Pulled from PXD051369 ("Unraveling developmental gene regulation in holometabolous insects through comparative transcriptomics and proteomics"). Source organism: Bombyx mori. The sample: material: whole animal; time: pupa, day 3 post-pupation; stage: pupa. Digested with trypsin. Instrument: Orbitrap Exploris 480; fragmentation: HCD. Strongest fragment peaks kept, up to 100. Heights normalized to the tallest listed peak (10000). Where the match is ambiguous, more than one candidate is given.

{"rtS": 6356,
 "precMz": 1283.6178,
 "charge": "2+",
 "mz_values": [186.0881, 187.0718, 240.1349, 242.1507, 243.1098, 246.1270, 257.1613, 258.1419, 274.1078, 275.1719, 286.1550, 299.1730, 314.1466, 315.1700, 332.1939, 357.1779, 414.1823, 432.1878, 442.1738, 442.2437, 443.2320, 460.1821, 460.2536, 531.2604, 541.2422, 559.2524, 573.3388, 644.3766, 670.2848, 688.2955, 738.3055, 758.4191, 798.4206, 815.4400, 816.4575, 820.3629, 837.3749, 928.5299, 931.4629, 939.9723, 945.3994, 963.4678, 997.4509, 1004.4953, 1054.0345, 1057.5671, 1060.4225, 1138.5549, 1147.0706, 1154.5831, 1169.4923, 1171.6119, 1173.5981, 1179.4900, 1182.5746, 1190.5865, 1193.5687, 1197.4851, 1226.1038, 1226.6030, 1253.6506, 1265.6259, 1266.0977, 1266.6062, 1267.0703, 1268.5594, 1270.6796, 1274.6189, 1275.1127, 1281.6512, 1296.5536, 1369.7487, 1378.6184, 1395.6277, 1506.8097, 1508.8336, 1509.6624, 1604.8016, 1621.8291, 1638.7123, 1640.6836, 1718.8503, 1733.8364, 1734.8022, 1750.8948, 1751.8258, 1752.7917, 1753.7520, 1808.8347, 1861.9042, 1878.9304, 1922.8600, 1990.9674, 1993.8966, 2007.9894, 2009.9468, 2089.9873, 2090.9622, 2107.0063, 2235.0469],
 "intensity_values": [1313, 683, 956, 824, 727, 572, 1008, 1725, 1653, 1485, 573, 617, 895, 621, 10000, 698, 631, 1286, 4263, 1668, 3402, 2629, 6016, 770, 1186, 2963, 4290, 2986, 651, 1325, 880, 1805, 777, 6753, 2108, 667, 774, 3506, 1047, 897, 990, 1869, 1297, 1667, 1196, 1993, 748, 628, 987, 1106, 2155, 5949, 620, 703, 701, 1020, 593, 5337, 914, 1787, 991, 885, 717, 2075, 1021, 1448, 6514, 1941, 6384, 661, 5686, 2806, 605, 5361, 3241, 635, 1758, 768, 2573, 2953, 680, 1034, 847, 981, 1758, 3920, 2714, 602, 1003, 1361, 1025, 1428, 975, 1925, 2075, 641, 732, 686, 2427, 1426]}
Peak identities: 275.17 y2, 332.19 y3, 460.25 y4, 573.34 y5, 644.38 y6, 758.42 y7, 815.44 y8, 928.53 y9, 1057.57 y10, 1171.61 y11, 1270.68 y12, 1369.75 y13, 1506.81 y14, 1621.83 y15, 1750.89 y16, 1878.93 y17, 939.97 y17++, 2007.99 y18, 1004.50 y18++, 1054.03 y19++, 1147.07 y20++, 1190.59 y21++, 1226.10 y22++, 187.07 b2, 274.11 b3, 460.18 b4, 559.25 b5, 688.30 b6, 945.40 b8, 1060.42 b9, 1197.49 b10, 1296.55 b11, 1395.63 b12, 1509.66 b13, 1638.71 b14, 1922.86 b17, 1993.90 b18, 997.45 b18++, 2235.05 b20, 257.16 y2-H2O, 315.17 y3-NH3, 442.24 y4-H2O, 798.42 y8-NH3, 1154.58 y11-NH3, 1253.65 y12-NH3, 1604.80 y15-NH3, 1861.90 y17-NH3, 931.46 y17-NH3++, 1990.97 y18-NH3, 1138.55 y20-NH3++, 442.17 b4-H2O, 541.24 b5-H2O, 670.28 b6-H2O, 432.19 a4, 531.26 a5, 1169.49 a10, 1268.56 a11, 1274.62 precursor-H2O++, 1275.11 precursor-NH3++, 186.09 int NA, 242.15 int LQ, 243.11 int GNA, 286.16 int WV, 299.17 int NAL, 314.15 int QGQ, 357.18 int VEQ, 1226.60 y22++ M+1
Proposed sequence: DASWVEQEDHVVNELGNALQGQK
Probability correct: 0.99
Lower-ranked matches: none found
Precursor mass error: +4.5 ppm
Explained intensity: 79%
Bond coverage: 21 of 22
Neutral mass: 2565.221 Da
Order not fixed by the main ion series: Q22-K23